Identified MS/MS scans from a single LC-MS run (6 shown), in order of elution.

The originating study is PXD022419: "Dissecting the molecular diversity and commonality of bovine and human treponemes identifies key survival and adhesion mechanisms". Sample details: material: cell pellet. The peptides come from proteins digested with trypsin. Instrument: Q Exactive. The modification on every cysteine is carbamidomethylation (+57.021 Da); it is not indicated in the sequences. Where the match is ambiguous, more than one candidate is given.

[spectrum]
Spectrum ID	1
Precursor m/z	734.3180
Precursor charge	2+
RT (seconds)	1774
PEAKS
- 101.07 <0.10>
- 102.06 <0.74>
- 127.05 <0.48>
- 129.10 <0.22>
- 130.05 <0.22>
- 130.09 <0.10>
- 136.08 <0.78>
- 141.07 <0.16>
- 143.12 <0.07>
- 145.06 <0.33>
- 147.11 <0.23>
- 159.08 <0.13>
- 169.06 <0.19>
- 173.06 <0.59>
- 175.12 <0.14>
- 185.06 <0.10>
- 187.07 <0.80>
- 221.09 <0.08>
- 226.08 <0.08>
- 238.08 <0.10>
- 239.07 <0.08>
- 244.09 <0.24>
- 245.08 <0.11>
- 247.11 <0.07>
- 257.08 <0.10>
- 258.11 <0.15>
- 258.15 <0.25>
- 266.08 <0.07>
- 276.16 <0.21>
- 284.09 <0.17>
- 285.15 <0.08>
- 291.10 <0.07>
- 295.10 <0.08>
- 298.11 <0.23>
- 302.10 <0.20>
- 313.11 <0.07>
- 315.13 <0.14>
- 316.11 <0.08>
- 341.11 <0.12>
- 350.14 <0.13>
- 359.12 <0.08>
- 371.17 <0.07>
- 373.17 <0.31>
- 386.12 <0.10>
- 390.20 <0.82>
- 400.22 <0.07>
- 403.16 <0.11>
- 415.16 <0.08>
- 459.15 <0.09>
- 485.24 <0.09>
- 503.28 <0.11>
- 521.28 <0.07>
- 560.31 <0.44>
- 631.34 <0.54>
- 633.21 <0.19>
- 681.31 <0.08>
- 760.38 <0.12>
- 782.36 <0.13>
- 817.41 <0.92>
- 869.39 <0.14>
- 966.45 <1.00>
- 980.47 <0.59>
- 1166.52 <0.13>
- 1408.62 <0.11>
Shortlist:
  GDEGEYGEAGINEK [99%]
Elemental formula: C60H90N16O27
Precursor error: +3.6 ppm
Protein: Dipeptidase (HMPREF9195_01926, A0AA87NL07)
Position in protein: 84-97
Precursor neutral mass: 1466.621 Da
What each peak is:
147.11,y1
276.16,y2
390.20,y3
503.28,y4
560.31,y5
631.34,y6
760.38,y7
817.41,y8
980.47,y9
173.06,b2
302.10,b3
359.12,b4
129.10,y1-H2O
130.09,y1-NH3
258.15,y2-H2O
373.17,y3-NH3
284.09,b3-H2O
341.11,b4-H2O
633.21,b6-H2O
145.06,a2
159.08,EG-CO internal
169.06,EG-H2O internal
187.07,EG internal
221.09,YG internal
226.08,NE-H2O internal
244.09,NE internal
245.08,DE internal
258.11,GEA internal
285.15,GIN internal
298.11,EGE-H2O internal
315.13,GEAG internal
316.11,EGE internal
350.14,GEY internal
102.06,imm(E)
136.08,imm(Y)

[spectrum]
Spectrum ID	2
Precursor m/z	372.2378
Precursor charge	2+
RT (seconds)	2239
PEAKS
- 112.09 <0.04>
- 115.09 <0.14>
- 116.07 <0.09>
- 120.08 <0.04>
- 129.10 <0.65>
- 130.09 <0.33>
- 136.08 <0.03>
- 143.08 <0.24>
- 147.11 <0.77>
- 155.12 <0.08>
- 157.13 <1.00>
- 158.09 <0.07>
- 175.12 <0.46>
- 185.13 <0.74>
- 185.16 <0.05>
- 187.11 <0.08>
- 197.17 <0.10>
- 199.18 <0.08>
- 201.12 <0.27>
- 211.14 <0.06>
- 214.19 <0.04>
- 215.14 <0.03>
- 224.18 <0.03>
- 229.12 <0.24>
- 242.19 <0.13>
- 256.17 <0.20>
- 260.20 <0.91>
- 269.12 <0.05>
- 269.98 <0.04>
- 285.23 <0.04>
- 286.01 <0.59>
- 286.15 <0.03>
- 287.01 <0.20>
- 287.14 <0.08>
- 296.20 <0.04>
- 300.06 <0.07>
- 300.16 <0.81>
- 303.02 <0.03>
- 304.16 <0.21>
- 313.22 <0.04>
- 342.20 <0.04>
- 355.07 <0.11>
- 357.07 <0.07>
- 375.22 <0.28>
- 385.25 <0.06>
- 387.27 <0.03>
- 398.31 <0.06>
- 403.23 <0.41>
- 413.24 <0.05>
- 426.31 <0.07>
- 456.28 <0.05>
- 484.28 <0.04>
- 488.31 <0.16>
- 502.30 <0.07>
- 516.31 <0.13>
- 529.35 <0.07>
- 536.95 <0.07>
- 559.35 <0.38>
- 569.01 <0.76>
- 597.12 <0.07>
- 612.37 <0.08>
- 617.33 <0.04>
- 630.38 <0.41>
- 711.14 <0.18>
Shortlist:
  LAALDIK [99%]
Elemental formula: C34H62N8O10
Precursor error: +2.9 ppm
Protein: Flavodoxin-like domain-containing protein (HMPREF9195_01454, A0AA87NLP7)
Position in protein: 220-226
Precursor neutral mass: 742.461 Da
What each peak is:
147.11,y1
260.20,y2
375.22,y3
488.31,y4
559.35,y5
630.38,y6
185.13,b2
256.17,b3
484.28,b5
129.10,y1-H2O
130.09,y1-NH3
612.37,y6-H2O
157.13,a2
456.28,a5
115.09,AA-CO internal
143.08,AA internal
201.12,LD-CO internal
229.12,LD internal
300.16,ALD internal
342.20,LDI internal
413.24,ALDI internal
Probably mixed in: KIALADVVER, 3+, precursor 371.89. Ions: y1 175.12, b2 242.19, y2 304.16, b3 313.22, y3 403.23, b4 426.31, y4 502.30, y5 617.33

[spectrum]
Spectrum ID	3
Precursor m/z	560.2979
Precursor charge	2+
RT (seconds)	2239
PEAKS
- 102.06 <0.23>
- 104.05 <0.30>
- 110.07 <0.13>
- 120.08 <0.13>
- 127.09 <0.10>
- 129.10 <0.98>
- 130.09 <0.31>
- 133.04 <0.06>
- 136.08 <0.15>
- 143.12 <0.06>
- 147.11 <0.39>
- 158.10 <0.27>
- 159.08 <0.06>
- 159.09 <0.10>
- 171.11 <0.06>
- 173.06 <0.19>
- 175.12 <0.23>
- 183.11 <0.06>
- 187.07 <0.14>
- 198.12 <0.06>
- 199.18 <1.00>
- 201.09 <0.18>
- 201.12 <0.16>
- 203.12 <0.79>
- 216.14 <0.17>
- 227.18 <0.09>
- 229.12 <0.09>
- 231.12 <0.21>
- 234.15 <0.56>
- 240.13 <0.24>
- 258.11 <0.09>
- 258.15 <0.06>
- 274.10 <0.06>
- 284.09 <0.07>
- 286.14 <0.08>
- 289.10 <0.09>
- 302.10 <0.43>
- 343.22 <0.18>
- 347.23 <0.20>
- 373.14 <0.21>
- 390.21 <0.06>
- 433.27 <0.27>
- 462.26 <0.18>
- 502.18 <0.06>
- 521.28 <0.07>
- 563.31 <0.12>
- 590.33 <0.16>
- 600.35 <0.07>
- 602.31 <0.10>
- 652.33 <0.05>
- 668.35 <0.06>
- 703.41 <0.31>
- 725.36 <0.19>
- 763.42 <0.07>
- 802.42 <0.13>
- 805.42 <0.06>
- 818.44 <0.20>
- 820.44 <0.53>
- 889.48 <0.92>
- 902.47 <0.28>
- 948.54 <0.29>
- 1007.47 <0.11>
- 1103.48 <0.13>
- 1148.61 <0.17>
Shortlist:
  MVADIQSVTR [99%]
Elemental formula: C46H82N14O16S
Precursor error: +5.2 ppm
Protein: Methyl-accepting transducer domain-containing protein (HMPREF9195_01724, A0AA87TEA7)
Position in protein: 367-376
Precursor neutral mass: 1118.581 Da
What each peak is:
175.12,y1
462.26,y4
590.33,y5
703.41,y6
818.44,y7
889.48,y8
231.12,b2
203.12,a2
286.14,VAD internal
104.05,imm(M)
Probably mixed in: IIDGEAEKGSLTDLSK, 3+, precursor 559.30. Ions: y1 147.11, b2 227.18, y2 234.15, y3 347.23, y7 763.42, y8 820.44, y9 948.54

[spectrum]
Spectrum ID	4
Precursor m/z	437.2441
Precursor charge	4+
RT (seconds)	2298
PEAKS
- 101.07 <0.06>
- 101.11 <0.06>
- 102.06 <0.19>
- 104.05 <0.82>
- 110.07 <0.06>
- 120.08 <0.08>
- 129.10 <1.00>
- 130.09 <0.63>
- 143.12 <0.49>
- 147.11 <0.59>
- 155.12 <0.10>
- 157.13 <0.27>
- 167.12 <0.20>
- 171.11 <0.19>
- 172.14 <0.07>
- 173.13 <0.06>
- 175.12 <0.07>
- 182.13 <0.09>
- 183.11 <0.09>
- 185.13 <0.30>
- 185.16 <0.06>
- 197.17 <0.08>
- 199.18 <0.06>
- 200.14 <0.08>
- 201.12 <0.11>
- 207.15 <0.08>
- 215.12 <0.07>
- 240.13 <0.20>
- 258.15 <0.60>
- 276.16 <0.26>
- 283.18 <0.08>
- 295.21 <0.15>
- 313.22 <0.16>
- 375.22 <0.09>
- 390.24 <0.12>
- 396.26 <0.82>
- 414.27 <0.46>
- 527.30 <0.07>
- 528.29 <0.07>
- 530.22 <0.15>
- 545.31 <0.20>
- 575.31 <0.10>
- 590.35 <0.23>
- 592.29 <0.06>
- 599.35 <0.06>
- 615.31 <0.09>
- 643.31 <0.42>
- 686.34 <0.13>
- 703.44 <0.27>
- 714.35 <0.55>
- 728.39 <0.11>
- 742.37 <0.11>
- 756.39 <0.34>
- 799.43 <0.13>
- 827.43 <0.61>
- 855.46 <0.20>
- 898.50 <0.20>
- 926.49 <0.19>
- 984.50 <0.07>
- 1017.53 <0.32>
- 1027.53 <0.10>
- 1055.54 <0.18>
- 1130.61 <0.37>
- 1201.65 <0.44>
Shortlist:
  KALTMALDREELVEK [99%]
Elemental formula: C75H132N20O25S
Precursor error: +4.6 ppm
Protein: Solute-binding protein family 5 domain-containing protein (HMPREF9195_01266, A0AA87NS15)
Position in protein: 313-327
Precursor neutral mass: 1744.947 Da
What each peak is:
147.11,y1
276.16,y2
375.22,y3
1017.53,y8
1130.61,y9
1201.65,y10
200.14,b2
313.22,b3
414.27,b4
545.31,b5
129.10,y1-H2O
130.09,y1-NH3
258.15,y2-H2O
182.13,b2-H2O
183.11,b2-NH3
295.21,b3-H2O
396.26,b4-H2O
527.30,b5-H2O
528.29,b5-NH3
827.43,b8-NH3
101.11,a1
172.14,a2
157.13,AL-CO internal
185.13,AL internal
530.22,DREE internal
102.06,imm(E)
104.05,imm(M)

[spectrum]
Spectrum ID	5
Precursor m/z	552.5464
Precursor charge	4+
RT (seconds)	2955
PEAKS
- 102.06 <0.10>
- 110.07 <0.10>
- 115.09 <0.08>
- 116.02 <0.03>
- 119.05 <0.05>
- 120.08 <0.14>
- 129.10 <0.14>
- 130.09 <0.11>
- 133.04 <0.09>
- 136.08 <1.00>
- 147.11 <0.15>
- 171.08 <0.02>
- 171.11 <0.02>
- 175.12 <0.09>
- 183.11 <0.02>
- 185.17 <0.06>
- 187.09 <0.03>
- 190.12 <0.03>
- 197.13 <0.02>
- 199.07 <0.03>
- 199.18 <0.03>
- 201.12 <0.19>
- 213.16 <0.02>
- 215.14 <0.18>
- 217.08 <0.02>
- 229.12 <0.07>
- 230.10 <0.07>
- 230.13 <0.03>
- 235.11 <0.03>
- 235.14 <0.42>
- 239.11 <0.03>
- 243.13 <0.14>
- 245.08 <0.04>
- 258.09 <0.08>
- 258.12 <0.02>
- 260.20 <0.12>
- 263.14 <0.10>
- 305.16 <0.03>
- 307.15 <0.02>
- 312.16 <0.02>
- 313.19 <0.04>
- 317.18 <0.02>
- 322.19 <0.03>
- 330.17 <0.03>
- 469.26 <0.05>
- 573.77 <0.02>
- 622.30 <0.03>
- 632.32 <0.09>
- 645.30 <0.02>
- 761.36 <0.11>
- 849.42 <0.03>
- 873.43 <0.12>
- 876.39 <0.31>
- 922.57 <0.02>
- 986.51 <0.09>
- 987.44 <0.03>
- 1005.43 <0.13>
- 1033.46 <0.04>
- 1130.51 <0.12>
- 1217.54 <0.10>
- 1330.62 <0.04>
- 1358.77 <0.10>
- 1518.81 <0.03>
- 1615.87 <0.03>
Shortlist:
  YVLESPCPTHTHAVELIIK [90%]
Elemental formula: C100H159N25O29S
Precursor error: +4.9 ppm
Protein: Acetate kinase (ackA, A0AA87TG05)
Position in protein: 51-69
Precursor neutral mass: 2206.156 Da
What each peak is:
147.11,y1
260.20,y2
922.57,y8
1358.77,y12
1518.81,y13
1615.87,y14
263.14,b2
129.10,y1-H2O
130.09,y1-NH3
235.14,a2
312.16,LES-H2O internal
330.17,LES internal
102.06,imm(E)
110.07,imm(H)
133.04,imm(C(cam))
136.08,imm(Y)
Probably mixed in: VEDEYFFR, 2+, precursor 552.76. Ions: y1 175.12, b2 229.12, y2 322.19, y3 469.26, y4 632.32, y5 761.36, y6 876.39, y7 1005.43

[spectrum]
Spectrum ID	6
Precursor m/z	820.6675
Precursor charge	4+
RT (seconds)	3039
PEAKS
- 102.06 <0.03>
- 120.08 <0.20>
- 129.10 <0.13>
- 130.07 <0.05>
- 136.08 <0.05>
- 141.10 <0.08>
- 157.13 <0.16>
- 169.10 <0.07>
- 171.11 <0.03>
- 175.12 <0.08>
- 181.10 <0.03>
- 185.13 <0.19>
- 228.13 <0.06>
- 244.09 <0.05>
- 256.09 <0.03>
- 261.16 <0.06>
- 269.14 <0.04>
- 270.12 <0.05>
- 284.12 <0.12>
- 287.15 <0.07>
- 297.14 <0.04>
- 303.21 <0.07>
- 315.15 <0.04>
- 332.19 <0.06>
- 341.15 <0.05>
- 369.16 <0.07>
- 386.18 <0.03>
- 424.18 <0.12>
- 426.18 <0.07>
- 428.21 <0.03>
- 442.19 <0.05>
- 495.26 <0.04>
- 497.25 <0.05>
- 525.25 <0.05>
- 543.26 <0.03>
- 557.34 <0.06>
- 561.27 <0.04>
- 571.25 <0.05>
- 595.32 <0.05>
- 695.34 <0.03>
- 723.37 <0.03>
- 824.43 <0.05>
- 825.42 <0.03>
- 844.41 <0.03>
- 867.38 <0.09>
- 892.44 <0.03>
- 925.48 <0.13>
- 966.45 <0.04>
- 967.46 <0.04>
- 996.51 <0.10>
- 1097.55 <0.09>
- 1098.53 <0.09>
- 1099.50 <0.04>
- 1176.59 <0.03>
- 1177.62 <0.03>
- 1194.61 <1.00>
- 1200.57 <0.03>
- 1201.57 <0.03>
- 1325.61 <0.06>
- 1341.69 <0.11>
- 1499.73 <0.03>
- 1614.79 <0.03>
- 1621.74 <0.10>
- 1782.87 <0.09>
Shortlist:
  IAINEGDEVKVSEIPADGTFPTATTQYEKR [90%]
Elemental formula: C143H227N37O51
Precursor error: +3.1 ppm
Protein: Pyruvate:ferredoxin (Flavodoxin) oxidoreductase (HMPREF9195_00206, A0AA87NRN2)
Position in protein: 653-682
Precursor neutral mass: 3278.641 Da
What each peak is:
175.12,y1
303.21,y2
595.32,y4
723.37,y5
824.43,y6
925.48,y7
996.51,y8
1194.61,y10
1341.69,y11
1614.79,y14
1782.87,y16
185.13,b2
1176.59,y10-H2O
695.34,b7-H2O
157.13,a2
141.10,PA-CO internal
169.10,PA internal
228.13,IN internal
244.09,NE internal
284.12,PAD internal
341.15,PADG internal
428.21,AINE internal
442.19,PADGT internal
102.06,imm(E)
120.08,imm(F)
136.08,imm(Y)